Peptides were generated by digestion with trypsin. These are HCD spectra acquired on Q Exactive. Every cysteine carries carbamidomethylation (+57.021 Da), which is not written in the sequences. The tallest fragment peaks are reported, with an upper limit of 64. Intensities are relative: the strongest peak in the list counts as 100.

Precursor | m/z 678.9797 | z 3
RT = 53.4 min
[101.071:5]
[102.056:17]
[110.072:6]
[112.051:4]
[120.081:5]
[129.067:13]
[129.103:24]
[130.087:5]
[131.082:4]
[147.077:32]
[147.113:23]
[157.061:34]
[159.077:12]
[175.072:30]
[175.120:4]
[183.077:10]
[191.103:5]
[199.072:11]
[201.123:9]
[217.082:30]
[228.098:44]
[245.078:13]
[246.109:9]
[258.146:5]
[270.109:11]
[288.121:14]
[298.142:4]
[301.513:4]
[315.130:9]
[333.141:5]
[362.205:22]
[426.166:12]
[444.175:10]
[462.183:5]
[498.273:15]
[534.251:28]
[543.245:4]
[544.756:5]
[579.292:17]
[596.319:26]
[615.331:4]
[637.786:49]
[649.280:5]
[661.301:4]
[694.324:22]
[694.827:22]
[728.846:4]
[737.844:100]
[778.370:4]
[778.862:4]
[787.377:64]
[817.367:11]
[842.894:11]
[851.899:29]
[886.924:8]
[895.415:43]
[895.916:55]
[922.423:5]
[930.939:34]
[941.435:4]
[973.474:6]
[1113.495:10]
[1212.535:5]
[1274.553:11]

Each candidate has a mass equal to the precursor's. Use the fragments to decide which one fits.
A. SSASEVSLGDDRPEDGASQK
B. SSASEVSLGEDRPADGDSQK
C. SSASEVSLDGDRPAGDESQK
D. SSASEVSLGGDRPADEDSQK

It is B, SSASEVSLGEDRPADGDSQK.

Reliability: 0.99
Peak assignments:
y1	147.113
y3	362.205
y5	534.251
y6	649.280
y8	817.367
y9	973.474
y10++	544.756
y12	1274.553
y12++	637.786
y13++	694.324
y14++	737.844
y15++	787.377
y16++	851.899
y17++	895.415
y18++	930.939
b2	175.072
b3	246.109
b4	333.141
b5	462.183
y1-H2O	129.103
y1-NH3	130.087
y2-NH3	258.146
y14-H2O++	728.846
y15-H2O++	778.370
y15-NH3++	778.862
y16-H2O++	842.894
y18-NH3++	922.423
b2-H2O	157.061
b3-H2O	228.098
b4-H2O	315.130
b5-H2O	444.175
b6-H2O	543.245
a2	147.077
int. SA-CO	131.082
int. SA	159.077
int. SE-H2O	199.072
int. SL	201.123
int. SE	217.082
int. ED	245.078
int. ASE-H2O	270.109
int. ASE	288.121
immonium Q	101.071
immonium E	102.056
y13++ iso1	694.827
y17++ iso1	895.916